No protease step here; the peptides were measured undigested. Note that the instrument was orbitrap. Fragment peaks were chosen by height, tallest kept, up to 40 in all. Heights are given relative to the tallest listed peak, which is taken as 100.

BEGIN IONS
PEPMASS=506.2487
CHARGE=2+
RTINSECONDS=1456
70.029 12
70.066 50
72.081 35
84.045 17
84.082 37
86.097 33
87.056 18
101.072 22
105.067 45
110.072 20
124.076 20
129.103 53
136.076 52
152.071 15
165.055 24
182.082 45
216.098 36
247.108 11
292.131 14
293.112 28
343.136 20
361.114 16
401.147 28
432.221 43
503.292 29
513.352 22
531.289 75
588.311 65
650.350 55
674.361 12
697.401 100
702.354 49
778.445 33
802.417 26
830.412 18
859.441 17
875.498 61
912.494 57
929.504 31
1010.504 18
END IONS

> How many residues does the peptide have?
Number of residues: 9.

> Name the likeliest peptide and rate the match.
RSSTVGNQY - 99%

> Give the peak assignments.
{"imm V": 72.081, "imm Q-NH3": 84.045, "imm N": 87.056, "imm Q": 101.072, "imm Y": 136.076, "y1+": 182.082, "y2-H2O+": 292.131, "y2-NH3+": 293.112, "b4+": 432.221, "a5+": 503.292, "b5+": 531.289, "b6+": 588.311, "a7+": 674.361, "b7+": 702.354, "a8+": 802.417, "b8+": 830.412}